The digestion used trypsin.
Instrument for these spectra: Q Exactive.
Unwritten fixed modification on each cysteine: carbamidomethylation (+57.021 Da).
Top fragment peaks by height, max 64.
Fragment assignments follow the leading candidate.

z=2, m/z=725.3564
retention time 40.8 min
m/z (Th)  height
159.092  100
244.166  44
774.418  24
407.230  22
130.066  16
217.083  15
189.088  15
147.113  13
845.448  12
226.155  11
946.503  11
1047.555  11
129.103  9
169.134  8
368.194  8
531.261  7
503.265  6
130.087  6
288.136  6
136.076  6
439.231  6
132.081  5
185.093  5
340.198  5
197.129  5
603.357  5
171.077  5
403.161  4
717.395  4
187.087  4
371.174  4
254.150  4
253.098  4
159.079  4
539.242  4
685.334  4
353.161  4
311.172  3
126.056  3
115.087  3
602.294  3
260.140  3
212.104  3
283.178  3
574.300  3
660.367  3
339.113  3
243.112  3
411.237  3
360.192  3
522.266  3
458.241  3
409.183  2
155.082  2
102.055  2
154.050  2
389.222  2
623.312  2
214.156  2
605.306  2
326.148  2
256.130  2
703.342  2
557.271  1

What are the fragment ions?
y_1 at 147.113, y_2 at 244.166, y_3 at 407.230, y_5 at 603.357, y_6 at 660.367, y_7 at 717.395, y_8 at 774.418, y_9 at 845.448, y_10 at 946.503, y_11 at 1047.555, b_2 at 217.083, b_3 at 403.161, y_1-H2O at 129.103, y_1-NH3 at 130.087, y_2-H2O at 226.155, y_3-H2O at 389.222, a_2 at 189.088, internal GP at 155.082, internal PV-CO at 169.134, internal PV at 197.129, internal GGP at 212.104, internal AGGG at 243.112, internal GPV at 254.150, internal WT-CO at 260.140, internal WT at 288.136, internal GGPV at 311.172, internal PVY at 360.192, Imm-E at 102.055, Imm-Y at 136.076, Imm-W at 159.092

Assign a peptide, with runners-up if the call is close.
SEWTTAGGGPVYPK
Conf.: almost certain

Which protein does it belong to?
Ig-like domain-containing protein (HMPREF9195_00510, A0AA87TFS6, Treponema medium), residues 1033 to 1046.

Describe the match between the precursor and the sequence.
theoretical_mz=725.3541; error=+3.2 ppm.

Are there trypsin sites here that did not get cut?
No missed cleavages.